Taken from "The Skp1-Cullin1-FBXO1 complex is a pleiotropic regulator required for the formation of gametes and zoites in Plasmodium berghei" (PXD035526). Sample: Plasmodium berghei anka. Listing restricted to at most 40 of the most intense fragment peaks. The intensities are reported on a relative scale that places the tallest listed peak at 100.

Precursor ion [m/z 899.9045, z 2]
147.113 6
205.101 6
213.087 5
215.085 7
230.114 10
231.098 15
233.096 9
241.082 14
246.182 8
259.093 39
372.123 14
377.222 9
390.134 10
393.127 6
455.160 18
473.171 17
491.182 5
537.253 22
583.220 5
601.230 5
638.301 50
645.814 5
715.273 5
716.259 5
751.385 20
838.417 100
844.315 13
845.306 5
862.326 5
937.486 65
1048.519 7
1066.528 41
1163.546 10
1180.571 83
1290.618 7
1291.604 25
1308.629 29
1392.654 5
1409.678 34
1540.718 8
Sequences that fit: {"EEMTQNEVSITC(+57.02)MVK": "99%"}
Formula: C72H123N19O28S3
Monoisotopic mass: 1797.7947 Da
Mass error: -0.1 ppm
Intensity explained: 96%
Bond coverage: 13 of 14
Measured neutral mass: 1797.794 Da
Residues the ladder does not order: none
Peak assignments:
147.113 6 y1
205.101 6 internal-MT-CO
213.087 5 ?
215.085 7 internal-MT-H2O
230.114 10 internal-TQ
231.098 15 a2
233.096 9 internal-MT
241.082 14 b2-H2O
246.182 8 y2
259.093 39 b2
372.123 14 b3-H2O
377.222 9 y3
390.134 10 b3
393.127 6 internal-TC(+57.02)M
455.160 18 ?
473.171 17 b4-H2O
491.182 5 b4
537.253 22 y4
583.220 5 ?
601.230 5 b5-H2O
638.301 50 y5
645.814 5 y11-H2O^2
715.273 5 b6-H2O
716.259 5 b6-NH3
751.385 20 y6
838.417 100 y7
844.315 13 b7-H2O
845.306 5 b7-NH3
862.326 5 b7
937.486 65 y8
1048.519 7 y9-H2O
1066.528 41 y9
1163.546 10 y10-NH3
1180.571 83 y10
1290.618 7 y11-H2O
1291.604 25 y11-NH3
1308.629 29 y11
1392.654 5 y12-NH3
1409.678 34 y12
1540.718 8 y13